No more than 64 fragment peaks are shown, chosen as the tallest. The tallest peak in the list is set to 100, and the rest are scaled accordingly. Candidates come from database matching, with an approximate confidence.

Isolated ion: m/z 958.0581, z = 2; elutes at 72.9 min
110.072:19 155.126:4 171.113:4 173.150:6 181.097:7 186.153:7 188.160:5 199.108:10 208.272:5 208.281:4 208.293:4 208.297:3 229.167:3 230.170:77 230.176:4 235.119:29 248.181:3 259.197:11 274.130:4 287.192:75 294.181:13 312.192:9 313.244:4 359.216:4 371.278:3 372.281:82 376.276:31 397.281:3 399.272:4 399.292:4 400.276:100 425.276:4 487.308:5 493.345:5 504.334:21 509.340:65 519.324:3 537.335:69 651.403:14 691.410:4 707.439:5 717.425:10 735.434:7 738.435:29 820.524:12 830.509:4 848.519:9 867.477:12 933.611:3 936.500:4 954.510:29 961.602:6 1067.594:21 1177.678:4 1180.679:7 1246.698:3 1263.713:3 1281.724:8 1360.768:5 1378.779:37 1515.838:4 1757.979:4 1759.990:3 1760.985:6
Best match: [+229.1629]-GIHPTIISESFQK[+229.1629]
Est. probability: 99%
Also possible: none close
Monoisotopic mass: 1914.0980 Da
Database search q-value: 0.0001
Taxon: Homo sapiens
Marked peaks:
- immonium H, 110.072
- int. PT-CO, 171.113
- int. PT-H2O, 181.097
- int. PT, 199.108
- intact tag, 230.170
- int. HP, 235.119
- a1, 259.197
- b1, 287.192
- int. PTI-H2O, 294.181
- int. PTI, 312.192
- a2, 372.281
- y1, 376.276
- b2, 400.276
- int. PTII, 425.276
- y2-NH3, 487.308
- y2, 504.334
- a3, 509.340
- b3-H2O, 519.324
- b3, 537.335
- y3, 651.403
- a5, 707.439
- b5-H2O, 717.425
- b5, 735.434
- y4, 738.435
- a6, 820.524
- b6-H2O, 830.509
- b6, 848.519
- y5, 867.477
- a7, 933.611
- y6-H2O, 936.500
- y6, 954.510
- b7, 961.602
- y7, 1067.594
- b9, 1177.678
- y8, 1180.679
- b10-H2O, 1246.698
- y9-H2O, 1263.713
- y9, 1281.724
- y10-H2O, 1360.768
- y10, 1378.779
- y11, 1515.838

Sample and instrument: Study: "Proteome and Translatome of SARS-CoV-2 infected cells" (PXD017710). Source species: Homo sapiens. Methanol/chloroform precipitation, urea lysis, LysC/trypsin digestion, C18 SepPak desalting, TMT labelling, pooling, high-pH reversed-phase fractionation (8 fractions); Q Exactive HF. The sample: run type: fraction series; material: cells; fraction: 8. Digestion was done with trypsin. Measured on Q Exactive HF (HCD).